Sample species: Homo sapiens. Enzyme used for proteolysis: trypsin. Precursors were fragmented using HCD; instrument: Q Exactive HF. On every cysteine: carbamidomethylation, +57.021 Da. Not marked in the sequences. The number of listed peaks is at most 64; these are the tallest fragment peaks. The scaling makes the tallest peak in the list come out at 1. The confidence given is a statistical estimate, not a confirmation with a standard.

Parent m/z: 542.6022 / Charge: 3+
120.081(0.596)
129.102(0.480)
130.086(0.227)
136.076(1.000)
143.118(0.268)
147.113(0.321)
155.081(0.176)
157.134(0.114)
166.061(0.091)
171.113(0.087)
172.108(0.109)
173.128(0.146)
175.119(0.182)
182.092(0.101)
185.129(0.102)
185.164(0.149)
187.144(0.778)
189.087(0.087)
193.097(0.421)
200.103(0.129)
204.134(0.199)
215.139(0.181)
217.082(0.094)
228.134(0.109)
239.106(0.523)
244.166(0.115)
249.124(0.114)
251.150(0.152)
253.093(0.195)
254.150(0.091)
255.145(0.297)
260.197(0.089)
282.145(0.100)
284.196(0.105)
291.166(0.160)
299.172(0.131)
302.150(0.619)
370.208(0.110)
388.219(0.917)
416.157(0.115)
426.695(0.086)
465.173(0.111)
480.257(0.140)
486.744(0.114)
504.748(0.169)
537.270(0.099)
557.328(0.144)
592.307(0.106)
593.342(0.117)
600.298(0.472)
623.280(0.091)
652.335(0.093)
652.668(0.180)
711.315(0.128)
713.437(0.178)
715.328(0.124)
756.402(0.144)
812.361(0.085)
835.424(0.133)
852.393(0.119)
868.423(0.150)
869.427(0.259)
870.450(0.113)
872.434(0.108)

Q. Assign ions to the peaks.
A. 147.113 [y1] | 204.134 [y2] | 291.166 [y3] | 388.219 [y4] | 600.298 [y6] | 715.328 [y7] | 426.695 [y8++] | 200.103 [b2] | 299.172 [b3] | 129.102 [y1-H2O] | 130.086 [y1-NH3] | 370.208 [y4-H2O] | 182.092 [b2-H2O] | 282.145 [b3-NH3] | 480.257 [b5-H2O] | 593.342 [b6-H2O] | 756.402 [b7-H2O] | 504.748 [b9-H2O++] | 172.108 [a2] | 416.157 [int(YHD)] | 465.173 [int(HDPD)] | 136.076 [Imm-Y]

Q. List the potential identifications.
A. QAVQALYHDPDPSGK (99%)